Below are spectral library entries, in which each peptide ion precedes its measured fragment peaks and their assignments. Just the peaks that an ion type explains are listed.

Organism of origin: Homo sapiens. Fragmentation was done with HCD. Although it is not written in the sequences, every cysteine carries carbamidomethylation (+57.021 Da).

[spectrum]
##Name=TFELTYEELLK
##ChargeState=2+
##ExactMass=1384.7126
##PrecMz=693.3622
   Product m/z            int            Ion
      1137.605             32             y9
      1119.586              6         y9-H2O
      1008.562             22             y8
       895.478             24             y7
       794.433             13             y6
       631.370              3             y5
       523.203              4      int. TYEE
       502.321              3             y4
       422.159              2       int. YEE
       378.167             16             b3
       373.280              3             y3
       277.118             15        int. FE
       260.197              6             y2
       249.123             40             b2
       243.134              6        int. EL
       221.128            100             a2
       215.140             10        int. LT
       147.113             11             y1
       136.076             16          imm Y
       130.087              3         y1-NH3
       129.103              7         y1-H2O
       120.081             31          imm F
       102.056              8          imm E
How sure: 0.99